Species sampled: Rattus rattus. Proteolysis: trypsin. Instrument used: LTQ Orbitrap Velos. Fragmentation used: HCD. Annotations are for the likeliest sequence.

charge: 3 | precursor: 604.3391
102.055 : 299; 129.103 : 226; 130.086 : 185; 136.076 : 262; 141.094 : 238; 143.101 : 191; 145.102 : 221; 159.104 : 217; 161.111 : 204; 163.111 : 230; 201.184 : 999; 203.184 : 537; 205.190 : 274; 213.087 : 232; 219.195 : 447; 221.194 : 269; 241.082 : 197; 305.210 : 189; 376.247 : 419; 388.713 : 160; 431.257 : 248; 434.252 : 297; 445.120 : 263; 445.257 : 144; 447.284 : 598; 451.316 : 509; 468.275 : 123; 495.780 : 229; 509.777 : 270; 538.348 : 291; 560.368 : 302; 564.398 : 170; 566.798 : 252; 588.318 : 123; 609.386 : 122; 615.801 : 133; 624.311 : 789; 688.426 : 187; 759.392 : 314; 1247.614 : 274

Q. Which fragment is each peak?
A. y1+ +K[iTRAQ8plex] at 451.316, y2+ +L at 564.398, b1+ +[iTRAQ8plex]-E at 434.252, b4++ +REG at 388.713, b5++ +L at 445.257, b6++ +E at 509.777, b7++ +N at 566.798, b8+ +D at 1247.614, b8++ at 624.311, b4-NH3+ at 759.392, b8-NH3++ at 615.801, imm(E) at 102.055, tag ion at 305.210

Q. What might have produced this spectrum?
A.
1) [iTRAQ8plex]-EREGLENDLK[iTRAQ8plex] (prob. 0.99)